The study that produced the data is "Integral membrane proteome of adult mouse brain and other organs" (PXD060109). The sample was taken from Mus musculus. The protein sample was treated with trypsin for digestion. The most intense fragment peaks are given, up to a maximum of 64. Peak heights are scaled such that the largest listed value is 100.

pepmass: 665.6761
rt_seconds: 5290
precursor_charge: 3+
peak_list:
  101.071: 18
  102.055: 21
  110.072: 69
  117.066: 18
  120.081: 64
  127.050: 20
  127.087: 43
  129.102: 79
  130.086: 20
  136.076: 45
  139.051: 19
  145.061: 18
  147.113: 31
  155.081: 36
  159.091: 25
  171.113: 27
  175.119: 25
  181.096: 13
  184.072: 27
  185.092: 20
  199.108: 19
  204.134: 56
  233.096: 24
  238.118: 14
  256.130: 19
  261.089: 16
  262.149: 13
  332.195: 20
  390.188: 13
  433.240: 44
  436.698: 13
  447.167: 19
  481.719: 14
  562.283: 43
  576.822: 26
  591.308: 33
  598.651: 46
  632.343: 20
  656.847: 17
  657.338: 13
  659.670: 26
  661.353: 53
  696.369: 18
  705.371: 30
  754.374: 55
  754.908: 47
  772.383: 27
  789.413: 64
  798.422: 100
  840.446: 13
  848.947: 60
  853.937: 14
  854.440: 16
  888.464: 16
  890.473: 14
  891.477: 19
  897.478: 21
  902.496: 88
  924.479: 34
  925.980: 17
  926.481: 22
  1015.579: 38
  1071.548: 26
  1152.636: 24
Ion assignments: {"147.113": "y1 +K", "204.134": "y2 +G", "332.195": "y3 +Q", "433.240": "y4 +T", "562.283": "y5 +E", "661.353": "y6 +V", "789.413": "y7 +Q", "902.496": "y8 +L", "1015.579": "y9 +L", "1152.636": "y10 +H", "576.822": "y10++", "705.371": "y12++ +EQ", "754.908": "y13++ +V", "798.422": "y14++ +S", "848.947": "y15++ +T", "897.478": "y16++ +P", "598.651": "y16+++", "925.980": "y17++ +G", "145.061": "b2 +GS", "129.102": "y1-H2O", "130.086": "y1-NH3", "772.383": "y7-NH3", "632.343": "y11-NH3++", "696.369": "y12-H2O++", "888.464": "y16-H2O++", "127.050": "b2-H2O", "184.072": "b3-H2O", "481.719": "b10-H2O++", "117.066": "a2", "659.670": "prec-H2O+++", "127.087": "internal GP-CO", "155.081": "internal GP", "171.113": "internal PT-CO", "181.096": "internal PT-H2O", "199.108": "internal PT", "238.118": "internal GPT-H2O", "256.130": "internal GPT", "101.071": "imm. Q", "102.055": "imm. E", "110.072": "imm. H", "926.481": "y17++ 13C"}
Plausible peptides:
  GSGPTSVEQHLLQVETQGK [very strong]
Modified residues: none | Molecular formula: C84H139N25O31 | Matched intensity: 72% | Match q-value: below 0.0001 | Precursor neutral mass: 1994.006 Da | Stretches of unproven order: G1-S2, E8-Q9
Looks chimeric with: EMFGLYGQTTGK (2+), giving b2 261.089, y6 591.308, y7 754.374, y9 924.479, y10 1071.548